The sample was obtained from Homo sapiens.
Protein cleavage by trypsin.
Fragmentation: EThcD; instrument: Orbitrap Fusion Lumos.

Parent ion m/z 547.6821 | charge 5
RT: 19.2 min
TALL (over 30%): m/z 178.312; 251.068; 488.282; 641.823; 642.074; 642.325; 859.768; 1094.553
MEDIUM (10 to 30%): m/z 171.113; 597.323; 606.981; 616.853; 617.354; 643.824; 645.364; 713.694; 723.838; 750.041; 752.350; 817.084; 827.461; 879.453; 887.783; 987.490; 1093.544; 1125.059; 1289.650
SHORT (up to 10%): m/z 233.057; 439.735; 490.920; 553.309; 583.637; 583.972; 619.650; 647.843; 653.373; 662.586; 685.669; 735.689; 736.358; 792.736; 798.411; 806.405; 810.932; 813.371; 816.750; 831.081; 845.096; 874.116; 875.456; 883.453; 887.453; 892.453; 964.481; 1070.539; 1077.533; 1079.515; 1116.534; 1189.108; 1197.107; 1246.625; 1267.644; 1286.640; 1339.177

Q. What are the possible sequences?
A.
1. AVGDKLPEC(+57.02)EAVC(+57.02)GKPKNPANPVQR: 99%

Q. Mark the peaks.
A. 171.11 b2, 488.28 c5, 583.64 z16+++, 583.97 z16+++ iso1, 597.32 z5, 616.85 z11++, 617.35 z11++ iso1, 619.65 c17+++, 642.33 y17+++, 643.82 c12++, 645.36 z12++, 653.37 y12++, 713.69 c20+++, 723.84 c13++, 750.04 z20+++, 752.35 c14++, 792.74 z21+++, 817.08 c23+++, 827.46 c8, 831.08 z22+++, 859.77 c24+++, 879.45 z8, 987.49 c9, 1116.53 c10, 1286.64 c12

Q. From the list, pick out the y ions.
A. y12 and y17.

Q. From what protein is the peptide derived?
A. Haptoglobin (HP, P00738), residues 137 to 161 (shared; other genes: 1).

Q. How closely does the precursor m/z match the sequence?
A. Computed m/z 547.6811, giving +1.8 ppm error.